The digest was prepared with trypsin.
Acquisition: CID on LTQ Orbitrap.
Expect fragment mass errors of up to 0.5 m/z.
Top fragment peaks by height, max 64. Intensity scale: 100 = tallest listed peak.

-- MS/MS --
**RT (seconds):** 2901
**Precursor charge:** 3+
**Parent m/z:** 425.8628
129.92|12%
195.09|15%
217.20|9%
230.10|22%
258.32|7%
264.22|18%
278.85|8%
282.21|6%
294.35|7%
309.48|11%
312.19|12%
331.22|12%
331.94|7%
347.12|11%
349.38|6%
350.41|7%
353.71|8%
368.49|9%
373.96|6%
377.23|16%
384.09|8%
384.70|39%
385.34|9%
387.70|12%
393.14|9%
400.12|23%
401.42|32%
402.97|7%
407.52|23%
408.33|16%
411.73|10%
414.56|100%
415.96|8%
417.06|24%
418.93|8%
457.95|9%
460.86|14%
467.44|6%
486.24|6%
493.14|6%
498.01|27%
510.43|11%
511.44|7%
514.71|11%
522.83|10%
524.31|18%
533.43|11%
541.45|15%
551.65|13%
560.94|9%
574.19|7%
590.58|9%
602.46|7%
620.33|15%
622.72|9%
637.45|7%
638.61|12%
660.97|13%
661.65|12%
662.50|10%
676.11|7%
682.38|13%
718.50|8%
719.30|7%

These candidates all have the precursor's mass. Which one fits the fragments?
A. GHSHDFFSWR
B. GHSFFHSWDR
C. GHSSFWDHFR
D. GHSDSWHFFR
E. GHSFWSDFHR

Candidate E.

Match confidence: very high, 99%
Explained peaks: [(195.09, "b2"), (282.21, "b3"), (312.19, "y2"), (331.22, "y5^2"), (498.01, "y7^2"), (541.45, "y8^2"), (574.19, "y4")]